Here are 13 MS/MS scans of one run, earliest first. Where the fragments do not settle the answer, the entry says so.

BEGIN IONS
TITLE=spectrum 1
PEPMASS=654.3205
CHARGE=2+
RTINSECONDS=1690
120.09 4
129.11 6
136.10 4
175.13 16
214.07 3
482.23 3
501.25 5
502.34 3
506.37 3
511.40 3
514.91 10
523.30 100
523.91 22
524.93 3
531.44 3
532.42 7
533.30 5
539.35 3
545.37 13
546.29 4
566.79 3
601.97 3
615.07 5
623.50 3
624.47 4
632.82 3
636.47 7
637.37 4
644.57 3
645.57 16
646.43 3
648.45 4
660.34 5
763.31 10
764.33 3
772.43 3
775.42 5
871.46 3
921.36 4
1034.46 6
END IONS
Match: FDNRDDSALVR (0.98)
Assigned peaks:
  175.13 y1
  523.30 y9++
  533.30 b4
  545.37 y5
  546.29 y5 iso1
  645.57 parent-H2O++
  660.34 y6
  763.31 b6
  764.33 b6 iso1
  775.42 y7
  921.36 b8
  1034.46 b9

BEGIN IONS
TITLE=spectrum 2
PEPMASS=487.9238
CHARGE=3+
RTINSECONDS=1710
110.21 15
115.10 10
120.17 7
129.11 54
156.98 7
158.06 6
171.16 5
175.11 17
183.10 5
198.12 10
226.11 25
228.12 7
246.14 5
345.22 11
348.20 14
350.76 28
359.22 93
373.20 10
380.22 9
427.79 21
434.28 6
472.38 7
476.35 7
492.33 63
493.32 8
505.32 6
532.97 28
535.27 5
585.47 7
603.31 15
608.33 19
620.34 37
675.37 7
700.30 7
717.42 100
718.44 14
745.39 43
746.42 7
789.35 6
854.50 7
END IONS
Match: not identified

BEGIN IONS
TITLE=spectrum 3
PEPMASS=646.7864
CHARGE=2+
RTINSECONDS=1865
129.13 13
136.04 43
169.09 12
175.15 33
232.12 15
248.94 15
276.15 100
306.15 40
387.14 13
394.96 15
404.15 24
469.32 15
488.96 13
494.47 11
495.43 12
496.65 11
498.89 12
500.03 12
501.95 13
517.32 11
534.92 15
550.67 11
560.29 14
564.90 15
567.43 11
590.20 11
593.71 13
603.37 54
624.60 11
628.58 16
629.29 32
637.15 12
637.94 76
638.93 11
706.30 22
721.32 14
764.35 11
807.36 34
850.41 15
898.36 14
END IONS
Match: none found

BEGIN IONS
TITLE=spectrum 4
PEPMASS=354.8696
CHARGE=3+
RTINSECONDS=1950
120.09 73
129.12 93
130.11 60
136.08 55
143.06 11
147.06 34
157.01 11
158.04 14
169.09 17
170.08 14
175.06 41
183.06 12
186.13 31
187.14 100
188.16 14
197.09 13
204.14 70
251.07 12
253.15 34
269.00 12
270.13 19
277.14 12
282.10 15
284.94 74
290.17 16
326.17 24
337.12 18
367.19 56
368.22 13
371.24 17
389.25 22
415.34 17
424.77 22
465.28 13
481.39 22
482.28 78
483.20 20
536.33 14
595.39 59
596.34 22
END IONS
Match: TIRPLDYGK (0.99)
Assigned peaks:
  129.12 y1-H2O
  136.08 imm Y
  147.06 y1
  186.13 y2-H2O or b3++
  187.14 a2
  197.09 b2-H2O
  204.14 y2
  367.19 y3
  368.22 y3 iso1
  371.24 b3
  424.77 y7++
  481.39 y8++
  482.28 y4
  483.20 y4 iso1
  595.39 y5
  596.34 y5 iso1

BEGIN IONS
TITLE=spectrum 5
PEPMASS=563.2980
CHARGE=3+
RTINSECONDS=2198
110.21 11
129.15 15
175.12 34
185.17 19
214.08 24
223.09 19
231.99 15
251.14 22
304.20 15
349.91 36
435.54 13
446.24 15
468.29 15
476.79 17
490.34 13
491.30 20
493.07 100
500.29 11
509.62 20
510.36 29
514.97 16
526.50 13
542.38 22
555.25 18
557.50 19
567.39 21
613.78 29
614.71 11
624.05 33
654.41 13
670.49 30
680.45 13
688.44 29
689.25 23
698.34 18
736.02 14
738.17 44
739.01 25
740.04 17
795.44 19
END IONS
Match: none found

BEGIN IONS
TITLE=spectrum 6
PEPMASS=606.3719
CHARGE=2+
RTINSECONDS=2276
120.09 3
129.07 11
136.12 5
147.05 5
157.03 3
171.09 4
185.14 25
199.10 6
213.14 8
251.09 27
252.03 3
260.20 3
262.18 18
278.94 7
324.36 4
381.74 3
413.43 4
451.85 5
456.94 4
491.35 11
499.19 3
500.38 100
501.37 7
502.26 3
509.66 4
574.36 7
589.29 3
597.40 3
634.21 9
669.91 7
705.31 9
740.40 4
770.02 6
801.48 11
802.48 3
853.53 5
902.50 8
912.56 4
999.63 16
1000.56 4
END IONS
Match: VIPTANDKILK (0.80); VIPTANDKLLK (0.15)
I/L variants: identical fragment masses.
Assigned peaks (first sequence):
  129.07 y1-H2O
  147.05 y1
  185.14 a2
  213.14 b2
  260.20 y2
  451.85 y8++
  491.35 y9-H2O++
  500.38 y9++
  501.37 y4
  502.26 y4 iso1
  597.40 parent-H2O++
  801.48 y7
  802.48 y7 iso1
  902.50 y8
  999.63 y9
  1000.56 y9 iso1

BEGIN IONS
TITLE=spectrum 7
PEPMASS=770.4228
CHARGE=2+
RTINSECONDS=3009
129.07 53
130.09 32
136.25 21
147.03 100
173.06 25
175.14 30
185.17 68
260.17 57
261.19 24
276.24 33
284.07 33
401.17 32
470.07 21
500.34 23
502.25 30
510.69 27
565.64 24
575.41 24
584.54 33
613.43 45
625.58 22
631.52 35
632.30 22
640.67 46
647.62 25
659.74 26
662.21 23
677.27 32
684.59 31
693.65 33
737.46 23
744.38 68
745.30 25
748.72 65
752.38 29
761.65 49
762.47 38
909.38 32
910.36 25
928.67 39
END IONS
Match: TAGTPRPIDEELLK (0.90)
Assigned peaks:
  129.07 y1-H2O
  147.03 y1
  173.06 b2
  260.17 y2
  502.25 y4
  631.52 y5
  684.59 y12++
  761.65 parent-H2O++
  909.38 b9

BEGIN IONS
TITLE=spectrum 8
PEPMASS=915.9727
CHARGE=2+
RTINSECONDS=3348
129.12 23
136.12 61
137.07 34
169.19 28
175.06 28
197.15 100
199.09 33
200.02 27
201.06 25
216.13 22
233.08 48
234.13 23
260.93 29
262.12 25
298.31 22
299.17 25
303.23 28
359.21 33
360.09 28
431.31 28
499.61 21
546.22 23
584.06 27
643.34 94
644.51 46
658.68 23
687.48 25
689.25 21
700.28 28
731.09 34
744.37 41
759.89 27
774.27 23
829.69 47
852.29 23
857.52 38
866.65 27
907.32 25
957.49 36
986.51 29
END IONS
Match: VPVTGTATFNVTPDQAGR (0.99)
Assigned peaks:
  169.19 a2
  175.06 y1
  197.15 b2
  303.23 y3
  431.31 y4
  546.22 y5
  643.34 y6
  644.51 y6 iso1
  744.37 y7
  866.65 y17++
  907.32 parent-H2O++
  957.49 y9

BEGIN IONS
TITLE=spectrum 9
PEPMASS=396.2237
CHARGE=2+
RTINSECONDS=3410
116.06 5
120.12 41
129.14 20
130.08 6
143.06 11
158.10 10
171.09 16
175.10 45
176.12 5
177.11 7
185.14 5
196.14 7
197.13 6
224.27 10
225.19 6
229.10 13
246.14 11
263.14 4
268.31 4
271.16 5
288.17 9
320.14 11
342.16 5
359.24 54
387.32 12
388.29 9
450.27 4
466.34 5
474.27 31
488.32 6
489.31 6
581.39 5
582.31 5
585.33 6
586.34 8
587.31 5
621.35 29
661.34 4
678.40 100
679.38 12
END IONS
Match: LGFDLAR (0.45); IGFDLAR (0.45)
I/L variants: identical fragment masses.
Assigned peaks (first sequence):
  120.12 imm F
  143.06 a2
  158.10 y1-NH3
  171.09 b2
  175.10 y1
  229.10 y2-NH3
  246.14 y2
  342.16 y3-NH3
  359.24 y3
  387.32 parent-H2O++
  474.27 y4
  621.35 y5
  661.34 y6-NH3
  678.40 y6
  679.38 y6 iso1

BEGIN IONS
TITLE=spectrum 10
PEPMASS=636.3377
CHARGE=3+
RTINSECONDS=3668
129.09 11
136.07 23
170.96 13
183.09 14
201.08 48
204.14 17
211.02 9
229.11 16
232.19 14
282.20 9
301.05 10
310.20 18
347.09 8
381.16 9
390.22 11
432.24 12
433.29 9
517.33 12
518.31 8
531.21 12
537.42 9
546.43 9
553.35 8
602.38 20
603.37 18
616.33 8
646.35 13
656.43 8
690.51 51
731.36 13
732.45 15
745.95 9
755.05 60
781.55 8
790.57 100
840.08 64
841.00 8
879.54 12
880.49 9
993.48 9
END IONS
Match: EVVAETERPVMLYSVGK (0.98)
Assigned peaks:
  129.09 y1-H2O
  136.07 imm Y
  201.08 a2
  204.14 y2
  211.02 b2-H2O
  229.11 b2
  310.20 b3-H2O
  381.16 b4-H2O
  390.22 y4
  553.35 y5
  690.51 y12++
  745.95 y13-H2O++
  755.05 y13++
  781.55 y14-H2O++
  790.57 y14++
  840.08 y15++
  993.48 y9

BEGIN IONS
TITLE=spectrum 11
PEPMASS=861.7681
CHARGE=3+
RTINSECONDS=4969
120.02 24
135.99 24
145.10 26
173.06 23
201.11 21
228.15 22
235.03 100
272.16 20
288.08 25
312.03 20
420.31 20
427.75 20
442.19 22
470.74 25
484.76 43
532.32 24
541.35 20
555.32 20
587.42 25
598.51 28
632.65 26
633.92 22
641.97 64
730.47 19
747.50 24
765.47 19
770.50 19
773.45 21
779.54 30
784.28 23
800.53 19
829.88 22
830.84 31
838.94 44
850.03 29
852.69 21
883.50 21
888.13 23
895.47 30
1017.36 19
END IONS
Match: no confident match

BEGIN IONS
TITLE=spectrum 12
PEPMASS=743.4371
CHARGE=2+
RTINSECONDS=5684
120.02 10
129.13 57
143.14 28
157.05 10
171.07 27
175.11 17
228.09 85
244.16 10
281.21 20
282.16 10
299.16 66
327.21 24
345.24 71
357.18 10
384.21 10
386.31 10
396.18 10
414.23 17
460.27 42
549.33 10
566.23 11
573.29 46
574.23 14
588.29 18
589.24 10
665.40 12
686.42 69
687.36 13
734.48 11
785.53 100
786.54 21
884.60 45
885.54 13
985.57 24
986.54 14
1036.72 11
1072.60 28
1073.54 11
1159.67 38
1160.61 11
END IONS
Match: GLGVSSTVVLIDGLR (0.99)
Assigned peaks:
  143.14 a2
  157.05 y1-H2O
  171.07 b2
  175.11 y1
  228.09 b3
  299.16 a4
  327.21 b4
  345.24 y3
  384.21 y7-H2O++
  386.31 a5
  396.18 b5-H2O
  414.23 b5
  460.27 y4
  573.29 y5
  574.23 y5 iso1
  686.42 y6
  687.36 y6 iso1
  734.48 parent-H2O++
  785.53 y7
  786.54 y7 iso1
  884.60 y8
  885.54 y8 iso1
  985.57 y9
  986.54 y9 iso1
  1072.60 y10
  1073.54 y10 iso1
  1159.67 y11
  1160.61 y11 iso1

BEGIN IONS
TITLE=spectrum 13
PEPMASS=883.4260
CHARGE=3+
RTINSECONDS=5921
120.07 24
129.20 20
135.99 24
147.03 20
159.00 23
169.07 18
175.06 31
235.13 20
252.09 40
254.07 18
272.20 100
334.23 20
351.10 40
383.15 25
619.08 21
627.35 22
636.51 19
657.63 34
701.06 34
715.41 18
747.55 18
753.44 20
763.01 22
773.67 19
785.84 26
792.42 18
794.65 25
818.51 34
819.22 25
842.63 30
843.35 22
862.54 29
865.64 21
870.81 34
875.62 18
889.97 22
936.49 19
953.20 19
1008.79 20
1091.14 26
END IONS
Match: not identified

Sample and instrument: The study covers Rhizobium sp. Leaf68 and Sphingomonas sp. Leaf257. The sample was digested using trypsin. The spectra come from Orbitrap Fusion, and fragmentation was by HCD. Expect fragment mass errors of up to 0.5 m/z.